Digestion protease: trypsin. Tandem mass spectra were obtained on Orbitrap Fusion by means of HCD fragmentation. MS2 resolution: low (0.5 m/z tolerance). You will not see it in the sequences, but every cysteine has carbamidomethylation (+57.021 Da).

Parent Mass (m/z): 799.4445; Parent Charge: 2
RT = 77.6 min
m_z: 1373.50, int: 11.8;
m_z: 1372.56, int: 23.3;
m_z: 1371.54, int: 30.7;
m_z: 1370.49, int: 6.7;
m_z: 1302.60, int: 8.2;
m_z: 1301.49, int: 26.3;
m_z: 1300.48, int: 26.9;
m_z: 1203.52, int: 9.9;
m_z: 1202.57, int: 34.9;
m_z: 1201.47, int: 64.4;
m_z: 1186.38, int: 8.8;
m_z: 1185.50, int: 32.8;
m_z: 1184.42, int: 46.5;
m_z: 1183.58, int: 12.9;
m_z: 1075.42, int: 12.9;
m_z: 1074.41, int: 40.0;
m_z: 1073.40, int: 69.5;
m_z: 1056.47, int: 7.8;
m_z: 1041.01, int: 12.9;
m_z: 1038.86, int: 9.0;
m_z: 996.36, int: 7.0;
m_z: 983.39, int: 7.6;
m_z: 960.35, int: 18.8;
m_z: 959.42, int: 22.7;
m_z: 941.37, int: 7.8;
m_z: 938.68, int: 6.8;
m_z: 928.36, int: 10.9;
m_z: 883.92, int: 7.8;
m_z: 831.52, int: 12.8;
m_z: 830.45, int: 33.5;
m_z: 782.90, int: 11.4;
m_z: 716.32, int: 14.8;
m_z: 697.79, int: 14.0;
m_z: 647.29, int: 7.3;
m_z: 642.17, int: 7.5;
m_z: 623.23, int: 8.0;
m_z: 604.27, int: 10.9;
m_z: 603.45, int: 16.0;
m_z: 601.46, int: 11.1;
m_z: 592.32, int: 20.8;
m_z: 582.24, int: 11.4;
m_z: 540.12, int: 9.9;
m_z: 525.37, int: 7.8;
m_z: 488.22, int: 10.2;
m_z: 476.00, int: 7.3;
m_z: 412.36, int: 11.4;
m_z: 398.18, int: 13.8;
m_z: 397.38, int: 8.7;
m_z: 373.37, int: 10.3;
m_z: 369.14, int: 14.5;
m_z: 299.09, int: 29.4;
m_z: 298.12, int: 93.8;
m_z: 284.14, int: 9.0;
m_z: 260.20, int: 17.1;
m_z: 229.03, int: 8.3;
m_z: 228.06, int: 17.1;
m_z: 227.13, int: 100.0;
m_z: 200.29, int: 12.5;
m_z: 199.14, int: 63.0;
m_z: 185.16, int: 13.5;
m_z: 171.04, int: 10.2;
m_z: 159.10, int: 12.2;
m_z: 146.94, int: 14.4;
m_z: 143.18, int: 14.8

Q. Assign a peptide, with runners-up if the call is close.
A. ILAVQNENIDDIIK (0.99)

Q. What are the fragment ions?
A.
ion	m/z
y1	146.94
y2	260.20
y3	373.37
y4	488.22
y5	603.45
y6	716.32
y7	830.45
y8	959.42
y9	1073.40
y10	1201.47
y10++	601.46
y11	1300.48
y12	1371.54
b2	227.13
b3	298.12
b4	397.38
b5	525.37
y8-H2O	941.37
y9-NH3	1056.47
y10-H2O	1183.58
a2	199.14
a4	369.14
y7 M+1	831.52
y9 M+1	1074.41
y10 M+1	1202.57
y11 M+1	1301.49
y12 M+1	1372.56

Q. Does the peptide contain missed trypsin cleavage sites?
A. No, none.

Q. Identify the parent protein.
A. Poly(3-hydroxyalkanoate) polymerase subunit PhaE (phaE, D6GU10), residues 272 to 285.